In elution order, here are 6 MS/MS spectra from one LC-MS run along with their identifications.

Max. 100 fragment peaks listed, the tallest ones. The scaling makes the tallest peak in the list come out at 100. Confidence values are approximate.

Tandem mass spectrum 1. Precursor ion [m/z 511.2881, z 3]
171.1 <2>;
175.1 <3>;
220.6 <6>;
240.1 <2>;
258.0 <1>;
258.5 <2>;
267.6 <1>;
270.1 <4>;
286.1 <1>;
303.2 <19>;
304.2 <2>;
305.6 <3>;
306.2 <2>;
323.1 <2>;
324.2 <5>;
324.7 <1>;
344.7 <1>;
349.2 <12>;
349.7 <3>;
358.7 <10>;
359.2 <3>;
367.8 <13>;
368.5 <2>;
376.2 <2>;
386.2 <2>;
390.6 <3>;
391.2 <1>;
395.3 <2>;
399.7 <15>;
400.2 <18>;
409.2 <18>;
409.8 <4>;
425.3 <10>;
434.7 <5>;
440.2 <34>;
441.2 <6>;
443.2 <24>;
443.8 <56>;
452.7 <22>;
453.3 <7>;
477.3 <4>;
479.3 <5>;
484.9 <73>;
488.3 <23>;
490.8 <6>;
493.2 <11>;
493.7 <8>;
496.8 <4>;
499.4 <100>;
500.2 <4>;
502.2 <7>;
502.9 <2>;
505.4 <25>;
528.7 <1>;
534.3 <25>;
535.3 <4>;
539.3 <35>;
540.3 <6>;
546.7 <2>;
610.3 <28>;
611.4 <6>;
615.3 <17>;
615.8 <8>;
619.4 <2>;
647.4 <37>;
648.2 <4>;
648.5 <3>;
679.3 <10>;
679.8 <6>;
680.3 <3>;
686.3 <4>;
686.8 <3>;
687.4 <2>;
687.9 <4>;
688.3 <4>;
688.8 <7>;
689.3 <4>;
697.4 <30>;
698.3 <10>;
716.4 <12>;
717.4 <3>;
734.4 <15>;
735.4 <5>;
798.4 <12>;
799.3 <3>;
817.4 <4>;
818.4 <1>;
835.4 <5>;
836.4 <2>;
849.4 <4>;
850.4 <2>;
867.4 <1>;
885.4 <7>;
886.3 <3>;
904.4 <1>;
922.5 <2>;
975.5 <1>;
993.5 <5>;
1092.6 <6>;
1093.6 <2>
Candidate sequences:
* (tmtpro)-ATGLSTSAVHQR - almost certain
Mods: a TMTpro tag on the N-terminus
Chemical formula: C58[13C]7H111N19[15N]2O21
Stretches of unproven order: none
Peaks accounted for:
| m/z | ion |
|---|---|
| 175.1 | y1 |
| 303.2 | y2 |
| 440.2 | y3 |
| 220.6 | y3^2 |
| 539.3 | y4 |
| 270.1 | y4^2 |
| 610.3 | y5 |
| 305.6 | y5^2 |
| 697.4 | y6 |
| 349.2 | y6^2 |
| 798.4 | y7 |
| 400.2 | y7^2 |
| 885.4 | y8 |
| 443.2 | y8^2 |
| 376.2 | b1 |
| 477.3 | b2 |
| 534.3 | b3 |
| 647.4 | b4 |
| 734.4 | b5 |
| 367.8 | b5^2 |
| 835.4 | b6 |
| 922.5 | b7 |
| 993.5 | b8 |
| 1092.6 | b9 |
| 615.3 | b10^2 |
| 679.3 | b11^2 |
| 716.4 | b5-H2O |
| 817.4 | b6-H2O |
| 409.2 | b6-H2O^2 |
| 452.7 | b7-H2O^2 |
| 488.3 | b8-H2O^2 |
| 505.4 | precursor-H2O^3 |
| 441.2 | y3+i |
| 535.3 | b3+i |
| 540.3 | y4+i |
| 611.4 | y5+i |
| 698.3 | y6+i |
| 717.4 | b5-H2O+i |
| 735.4 | b5+i |
| 799.3 | y7+i |
| 818.4 | b6-H2O+i |
| 836.4 | b6+i |
| 886.3 | y8+i |
| 1093.6 | b9+i |

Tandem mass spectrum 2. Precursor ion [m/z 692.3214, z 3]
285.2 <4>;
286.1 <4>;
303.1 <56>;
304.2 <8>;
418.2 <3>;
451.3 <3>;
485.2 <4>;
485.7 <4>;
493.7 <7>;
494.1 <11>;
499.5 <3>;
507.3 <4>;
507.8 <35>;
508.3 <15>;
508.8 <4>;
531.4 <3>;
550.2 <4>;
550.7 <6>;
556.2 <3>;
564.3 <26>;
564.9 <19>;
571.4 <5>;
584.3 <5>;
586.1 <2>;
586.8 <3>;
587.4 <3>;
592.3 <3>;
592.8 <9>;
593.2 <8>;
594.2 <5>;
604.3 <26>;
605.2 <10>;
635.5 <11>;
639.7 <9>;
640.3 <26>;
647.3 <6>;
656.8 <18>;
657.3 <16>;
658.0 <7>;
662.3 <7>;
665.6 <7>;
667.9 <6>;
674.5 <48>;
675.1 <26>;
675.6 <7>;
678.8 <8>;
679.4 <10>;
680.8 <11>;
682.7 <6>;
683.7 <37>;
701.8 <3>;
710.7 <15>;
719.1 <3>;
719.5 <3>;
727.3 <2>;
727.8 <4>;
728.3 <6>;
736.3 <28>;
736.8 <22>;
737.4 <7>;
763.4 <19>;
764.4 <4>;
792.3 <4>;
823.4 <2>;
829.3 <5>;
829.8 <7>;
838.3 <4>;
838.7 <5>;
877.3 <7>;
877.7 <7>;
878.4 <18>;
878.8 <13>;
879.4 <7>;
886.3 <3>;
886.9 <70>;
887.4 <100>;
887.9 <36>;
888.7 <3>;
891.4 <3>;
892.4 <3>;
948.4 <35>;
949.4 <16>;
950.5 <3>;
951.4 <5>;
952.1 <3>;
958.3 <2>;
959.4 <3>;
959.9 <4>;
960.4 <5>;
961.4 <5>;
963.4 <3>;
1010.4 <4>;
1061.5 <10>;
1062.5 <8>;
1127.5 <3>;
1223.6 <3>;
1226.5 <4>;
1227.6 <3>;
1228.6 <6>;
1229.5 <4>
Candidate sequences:
* (tmtpro)-ATNGDNHLGGDDWDQR - almost certain
Mods: a TMTpro tag on the N-terminus
Chemical formula: C79[13C]7H128N26[15N]2O32
Stretches of unproven order: A1-D5, G10-D11, Q15-R16
Peaks accounted for:
| m/z | ion |
|---|---|
| 303.1 | y2 |
| 418.2 | y3 |
| 604.3 | y4 |
| 719.5 | y5 |
| 891.4 | y7 |
| 948.4 | y8 |
| 1061.5 | y9 |
| 656.8 | y11^2 |
| 763.4 | b5 |
| 877.3 | b6 |
| 507.8 | b7^2 |
| 1127.5 | b8 |
| 564.3 | b8^2 |
| 592.8 | b9^2 |
| 736.3 | b12^2 |
| 886.9 | b14^2 |
| 878.4 | b14-NH3^2 or b14-H2O^2 |
| 605.2 | y4+i |
| 764.4 | b5+i |
| 949.4 | y8+i |
| 1062.5 | y9+i |

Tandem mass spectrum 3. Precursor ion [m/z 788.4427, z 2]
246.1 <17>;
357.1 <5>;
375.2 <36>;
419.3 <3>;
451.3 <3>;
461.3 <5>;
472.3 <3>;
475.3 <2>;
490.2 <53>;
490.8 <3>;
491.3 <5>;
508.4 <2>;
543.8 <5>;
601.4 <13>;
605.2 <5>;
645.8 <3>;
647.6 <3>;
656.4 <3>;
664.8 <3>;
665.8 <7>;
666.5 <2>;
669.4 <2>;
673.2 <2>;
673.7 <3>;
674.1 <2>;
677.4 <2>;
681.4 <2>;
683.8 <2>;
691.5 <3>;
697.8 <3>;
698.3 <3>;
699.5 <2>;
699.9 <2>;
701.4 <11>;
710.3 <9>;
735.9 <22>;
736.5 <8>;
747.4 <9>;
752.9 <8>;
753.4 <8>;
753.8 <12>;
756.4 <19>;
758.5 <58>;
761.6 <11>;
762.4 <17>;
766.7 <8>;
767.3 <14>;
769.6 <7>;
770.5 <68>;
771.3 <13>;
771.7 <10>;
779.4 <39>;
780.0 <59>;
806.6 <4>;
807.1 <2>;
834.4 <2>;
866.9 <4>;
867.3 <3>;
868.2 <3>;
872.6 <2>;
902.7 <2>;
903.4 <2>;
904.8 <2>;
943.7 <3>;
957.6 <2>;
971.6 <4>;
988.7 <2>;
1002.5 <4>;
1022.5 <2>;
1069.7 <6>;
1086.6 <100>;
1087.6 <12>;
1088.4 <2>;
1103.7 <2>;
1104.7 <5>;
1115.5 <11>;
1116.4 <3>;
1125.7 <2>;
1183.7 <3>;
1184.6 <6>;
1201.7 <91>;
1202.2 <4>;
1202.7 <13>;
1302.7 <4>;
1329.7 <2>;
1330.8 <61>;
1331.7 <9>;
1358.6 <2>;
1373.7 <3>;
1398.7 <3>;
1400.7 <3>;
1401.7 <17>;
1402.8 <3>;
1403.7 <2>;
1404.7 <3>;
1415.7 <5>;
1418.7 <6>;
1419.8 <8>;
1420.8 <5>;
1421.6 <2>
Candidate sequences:
* (tmtpro)-RLVQAVDDEAR - almost certain
Mods: a TMTpro tag on the N-terminus
Chemical formula: C60[13C]7H115N19[15N]2O22
Stretches of unproven order: Q4-A5
Peaks accounted for:
| m/z | ion |
|---|---|
| 246.1 | y2 |
| 375.2 | y3 |
| 490.2 | y4 |
| 605.2 | y5 |
| 903.4 | y8 |
| 1002.5 | y9 |
| 1115.5 | y10 |
| 461.3 | b1 |
| 872.6 | b5 |
| 971.6 | b6 |
| 1086.6 | b7 |
| 1201.7 | b8 |
| 601.4 | b8^2 |
| 1330.8 | b9 |
| 1401.7 | b10 |
| 701.4 | b10^2 |
| 357.1 | y3-H2O |
| 472.3 | y4-H2O |
| 656.4 | b3-NH3 |
| 1069.7 | b7-NH3 |
| 1183.7 | b8-H2O |
| 1184.6 | b8-NH3 |
| 1302.7 | a9 |
| 779.4 | precursor-H2O^2 |
| 1087.6 | b7+i |
| 1116.4 | y10+i |
| 1331.7 | b9+i |
| 1402.8 | b10+i |

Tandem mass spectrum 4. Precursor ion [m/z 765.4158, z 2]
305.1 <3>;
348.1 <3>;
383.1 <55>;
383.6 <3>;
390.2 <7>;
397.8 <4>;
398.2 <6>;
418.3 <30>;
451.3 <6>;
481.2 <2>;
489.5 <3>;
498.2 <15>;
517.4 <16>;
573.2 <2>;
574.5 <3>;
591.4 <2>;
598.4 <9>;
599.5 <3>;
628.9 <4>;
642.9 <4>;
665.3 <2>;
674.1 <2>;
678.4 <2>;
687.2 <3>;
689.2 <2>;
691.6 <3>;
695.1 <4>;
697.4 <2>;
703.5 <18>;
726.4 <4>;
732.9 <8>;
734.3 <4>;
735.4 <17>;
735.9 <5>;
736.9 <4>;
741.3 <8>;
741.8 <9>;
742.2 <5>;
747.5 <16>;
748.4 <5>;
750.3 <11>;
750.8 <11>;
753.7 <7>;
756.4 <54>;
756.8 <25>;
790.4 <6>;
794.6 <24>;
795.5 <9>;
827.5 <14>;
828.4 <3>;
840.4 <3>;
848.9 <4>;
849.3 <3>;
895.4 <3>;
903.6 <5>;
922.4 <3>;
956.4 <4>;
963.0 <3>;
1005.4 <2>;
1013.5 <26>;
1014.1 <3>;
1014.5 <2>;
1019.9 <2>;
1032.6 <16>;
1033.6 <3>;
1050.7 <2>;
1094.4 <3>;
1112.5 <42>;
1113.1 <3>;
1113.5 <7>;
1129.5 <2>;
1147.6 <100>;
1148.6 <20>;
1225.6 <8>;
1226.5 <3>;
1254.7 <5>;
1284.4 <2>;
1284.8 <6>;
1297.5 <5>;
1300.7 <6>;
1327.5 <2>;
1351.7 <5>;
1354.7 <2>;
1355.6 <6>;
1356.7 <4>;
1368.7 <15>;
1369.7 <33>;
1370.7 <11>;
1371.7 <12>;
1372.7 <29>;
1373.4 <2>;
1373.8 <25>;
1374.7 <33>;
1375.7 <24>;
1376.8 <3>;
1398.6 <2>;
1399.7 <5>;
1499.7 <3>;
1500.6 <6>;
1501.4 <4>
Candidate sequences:
* (tmtpro)-LVGESLEDHAR - almost certain
Mods: a TMTpro tag on the N-terminus
Chemical formula: C59[13C]7H109N17[15N]2O22
Stretches of unproven order: none
Peaks accounted for:
| m/z | ion |
|---|---|
| 383.1 | y3 |
| 498.2 | y4 |
| 827.5 | y7 |
| 956.4 | y8 |
| 1013.5 | y9 |
| 1112.5 | y10 |
| 418.3 | b1 |
| 517.4 | b2 |
| 574.5 | b3 |
| 703.5 | b4 |
| 790.4 | b5 |
| 903.6 | b6 |
| 1032.6 | b7 |
| 1147.6 | b8 |
| 1284.8 | b9 |
| 1355.6 | b10 |
| 481.2 | y4-NH3 |
| 1129.5 | b8-H2O |
| 390.2 | a1 |
| 756.4 | precursor-H2O^2 |
| 828.4 | y7+i |
| 1033.6 | b7+i |
| 1148.6 | b8+i |
| 1356.7 | b10+i |

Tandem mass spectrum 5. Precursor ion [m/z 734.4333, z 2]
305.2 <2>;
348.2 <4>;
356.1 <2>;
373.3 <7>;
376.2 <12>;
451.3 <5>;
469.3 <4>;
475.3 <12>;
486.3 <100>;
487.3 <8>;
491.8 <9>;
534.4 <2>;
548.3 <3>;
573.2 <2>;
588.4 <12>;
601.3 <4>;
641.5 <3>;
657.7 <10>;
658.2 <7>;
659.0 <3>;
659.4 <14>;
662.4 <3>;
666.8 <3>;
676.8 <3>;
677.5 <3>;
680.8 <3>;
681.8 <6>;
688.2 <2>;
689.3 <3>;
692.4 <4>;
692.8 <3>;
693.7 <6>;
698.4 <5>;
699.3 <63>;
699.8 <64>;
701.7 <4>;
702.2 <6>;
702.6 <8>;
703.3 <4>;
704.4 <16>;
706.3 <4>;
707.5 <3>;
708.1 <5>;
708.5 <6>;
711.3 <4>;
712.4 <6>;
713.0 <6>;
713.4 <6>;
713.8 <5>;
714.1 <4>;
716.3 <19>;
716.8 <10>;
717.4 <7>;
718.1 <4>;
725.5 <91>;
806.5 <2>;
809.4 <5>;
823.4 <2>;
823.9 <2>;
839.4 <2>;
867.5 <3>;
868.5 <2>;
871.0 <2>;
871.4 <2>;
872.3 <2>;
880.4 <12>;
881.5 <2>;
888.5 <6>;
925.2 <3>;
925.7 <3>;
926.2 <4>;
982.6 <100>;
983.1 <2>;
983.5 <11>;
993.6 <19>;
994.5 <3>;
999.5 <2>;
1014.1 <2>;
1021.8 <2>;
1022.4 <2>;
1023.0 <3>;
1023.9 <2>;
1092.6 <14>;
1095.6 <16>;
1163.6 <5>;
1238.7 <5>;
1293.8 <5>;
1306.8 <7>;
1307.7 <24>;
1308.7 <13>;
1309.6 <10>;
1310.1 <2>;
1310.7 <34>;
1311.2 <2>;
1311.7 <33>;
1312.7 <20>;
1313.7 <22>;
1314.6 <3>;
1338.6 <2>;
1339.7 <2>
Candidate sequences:
* (tmtpro)-AVLAAHDLPTR - almost certain
Mods: a TMTpro tag on the N-terminus
Chemical formula: C59[13C]7H111N17[15N]2O18
Stretches of unproven order: A5-H6, P9-T10
Peaks accounted for:
| m/z | ion |
|---|---|
| 373.3 | y3 |
| 486.3 | y4 |
| 601.3 | y5 |
| 809.4 | y7 |
| 880.4 | y8 |
| 993.6 | y9 |
| 1092.6 | y10 |
| 376.2 | b1 |
| 475.3 | b2 |
| 588.4 | b3 |
| 659.4 | b4 |
| 867.5 | b6 |
| 982.6 | b7 |
| 491.8 | b7^2 |
| 1095.6 | b8 |
| 1293.8 | b10 |
| 469.3 | y4-NH3 |
| 641.5 | b4-H2O |
| 712.4 | b5-H2O |
| 348.2 | a1 |
| 725.5 | precursor-H2O^2 |
| 487.3 | y4+i |
| 868.5 | b6+i |
| 881.5 | y8+i |
| 994.5 | y9+i |

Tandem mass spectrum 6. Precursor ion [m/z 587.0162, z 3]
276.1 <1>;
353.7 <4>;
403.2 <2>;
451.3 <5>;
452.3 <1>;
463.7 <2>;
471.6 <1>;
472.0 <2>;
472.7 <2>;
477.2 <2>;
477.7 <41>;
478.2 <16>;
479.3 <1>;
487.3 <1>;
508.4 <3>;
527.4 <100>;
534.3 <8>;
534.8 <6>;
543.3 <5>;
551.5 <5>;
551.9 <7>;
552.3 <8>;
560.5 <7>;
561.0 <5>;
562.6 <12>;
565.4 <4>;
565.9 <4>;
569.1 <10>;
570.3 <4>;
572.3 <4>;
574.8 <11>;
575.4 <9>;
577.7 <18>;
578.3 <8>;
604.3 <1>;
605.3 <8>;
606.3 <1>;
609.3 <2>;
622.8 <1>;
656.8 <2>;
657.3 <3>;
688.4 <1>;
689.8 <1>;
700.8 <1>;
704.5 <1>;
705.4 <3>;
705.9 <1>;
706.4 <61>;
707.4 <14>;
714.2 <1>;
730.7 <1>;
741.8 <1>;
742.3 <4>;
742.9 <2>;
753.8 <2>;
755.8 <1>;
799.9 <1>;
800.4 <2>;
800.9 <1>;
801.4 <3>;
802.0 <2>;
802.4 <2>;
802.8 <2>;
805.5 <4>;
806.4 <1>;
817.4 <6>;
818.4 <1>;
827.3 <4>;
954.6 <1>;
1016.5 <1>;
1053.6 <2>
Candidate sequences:
* (tmtpro)-QGDVIHVPTGK(tmtpro) - almost certain
Mods: a TMTpro tag on the N-terminus and a TMTpro tag on K11
Chemical formula: C66[13C]14H133N17[15N]4O22
Stretches of unproven order: Q1-D3, V4-I5
Peaks accounted for:
| m/z | ion |
|---|---|
| 451.3 | y1 |
| 508.4 | y2 |
| 609.3 | y3 |
| 706.4 | y4 |
| 353.7 | y4^2 |
| 805.5 | y5 |
| 403.2 | y5^2 |
| 577.7 | y8^2 |
| 605.3 | b3 |
| 817.4 | b5 |
| 477.7 | b6^2 |
| 1053.6 | b7 |
| 527.4 | b7^2 |
| 569.1 | y8-H2O^2 |
| 452.3 | y1+i |
| 606.3 | b3+i |
| 707.4 | y4+i |
| 806.4 | y5+i |
| 818.4 | b5+i |

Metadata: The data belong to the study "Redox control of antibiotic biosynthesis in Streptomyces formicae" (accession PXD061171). Organism of origin: Streptomyces formicae. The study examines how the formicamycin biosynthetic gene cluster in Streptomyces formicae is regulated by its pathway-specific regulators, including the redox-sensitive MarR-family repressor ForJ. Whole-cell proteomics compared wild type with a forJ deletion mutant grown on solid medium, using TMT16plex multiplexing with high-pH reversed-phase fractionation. The digest was prepared with trypsin. Mass spectrometer Orbitrap Eclipse, fragmentation CID. Fragment tolerance: 0.5 m/z.